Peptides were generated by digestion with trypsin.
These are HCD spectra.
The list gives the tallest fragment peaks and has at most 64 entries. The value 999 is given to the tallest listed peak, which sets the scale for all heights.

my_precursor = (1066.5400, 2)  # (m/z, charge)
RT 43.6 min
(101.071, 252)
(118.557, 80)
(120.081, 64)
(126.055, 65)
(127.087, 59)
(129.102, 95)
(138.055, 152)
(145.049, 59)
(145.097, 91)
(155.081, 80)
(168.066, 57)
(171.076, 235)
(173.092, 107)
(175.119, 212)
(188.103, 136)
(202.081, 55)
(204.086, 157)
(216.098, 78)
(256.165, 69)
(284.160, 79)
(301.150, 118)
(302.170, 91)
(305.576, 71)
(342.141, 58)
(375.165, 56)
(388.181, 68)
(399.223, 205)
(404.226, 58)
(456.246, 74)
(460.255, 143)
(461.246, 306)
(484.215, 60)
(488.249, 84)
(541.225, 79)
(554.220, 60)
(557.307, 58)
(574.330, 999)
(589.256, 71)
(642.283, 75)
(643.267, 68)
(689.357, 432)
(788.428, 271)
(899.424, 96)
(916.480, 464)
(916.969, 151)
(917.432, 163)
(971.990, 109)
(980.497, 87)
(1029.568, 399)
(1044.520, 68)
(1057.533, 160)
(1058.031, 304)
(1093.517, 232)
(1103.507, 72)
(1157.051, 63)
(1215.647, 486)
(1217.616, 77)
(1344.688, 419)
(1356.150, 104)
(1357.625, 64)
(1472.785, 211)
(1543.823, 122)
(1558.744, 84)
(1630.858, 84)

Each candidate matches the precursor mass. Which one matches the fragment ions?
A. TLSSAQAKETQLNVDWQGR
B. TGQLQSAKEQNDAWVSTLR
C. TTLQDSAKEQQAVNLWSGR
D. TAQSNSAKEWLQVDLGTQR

TAQSNSAKEWLQVDLGTQR (D). For the b and y ions, the match counts are 3 for A, 1 for B, 1 for C and 21 for D.

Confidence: very strong
Assigned peaks: imm(Q) (101.071); a2 (145.097); b2-H2O (155.081); b2 (173.092); y1 (175.119); int QS-CO (188.103); int SN (202.081); int QS (216.098); b3 (301.150); b4 (388.181); y3 (404.226); int LQVD (456.246); y4 (461.246); b5-H2O (484.215); y5-NH3 (557.307); y5 (574.330); b6 (589.256); b7-H2O (642.283); b7-NH3 (643.267); y6 (689.357); y7 (788.428); b9-H2O (899.424); y8 (916.480); b9 (917.432); y17-NH3(2+) (971.990); y17(2+) (980.497); y9 (1029.568); precursor-H2O(2+) (1057.533); precursor-NH3(2+) (1058.031); b10 (1103.507); y10 (1215.647); y11 (1344.688); y12 (1472.785); y13 (1543.823); b14 (1558.744); y14 (1630.858)